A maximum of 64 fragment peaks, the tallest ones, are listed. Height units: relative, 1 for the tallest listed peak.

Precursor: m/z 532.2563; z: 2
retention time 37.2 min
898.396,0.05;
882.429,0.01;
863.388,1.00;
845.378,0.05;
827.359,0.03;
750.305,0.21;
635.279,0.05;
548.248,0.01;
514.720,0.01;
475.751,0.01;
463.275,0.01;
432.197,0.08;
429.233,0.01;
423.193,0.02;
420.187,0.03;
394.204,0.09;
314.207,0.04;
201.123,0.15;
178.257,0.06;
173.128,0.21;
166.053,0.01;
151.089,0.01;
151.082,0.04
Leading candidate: TVIDSQTHY, almost certain
Mods: none; Chemical formula: C46H70N12O17; Error: -0.1 ppm; Bonds covered: 6 of 8; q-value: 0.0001; Protein's organism: Homo sapiens; Measured neutral mass: 1062.498 Da; Order not shown by the fragments: T1-V2, T7-H8
Peaks accounted for:
y7: 863.39
a2: 173.13
y6: 750.31
b2: 201.12
y7^2: 432.20
y5: 635.28
y7-18: 845.38
b3: 314.21
y3: 420.19
y7-18^2: 423.19
b8: 882.43
b4: 429.23
y4: 548.25

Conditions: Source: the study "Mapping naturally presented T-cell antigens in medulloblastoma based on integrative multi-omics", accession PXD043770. Species: Homo sapiens. No digest: the peptides were measured without adding a protease. Instrument and fragmentation method: Orbitrap Fusion Lumos, CID.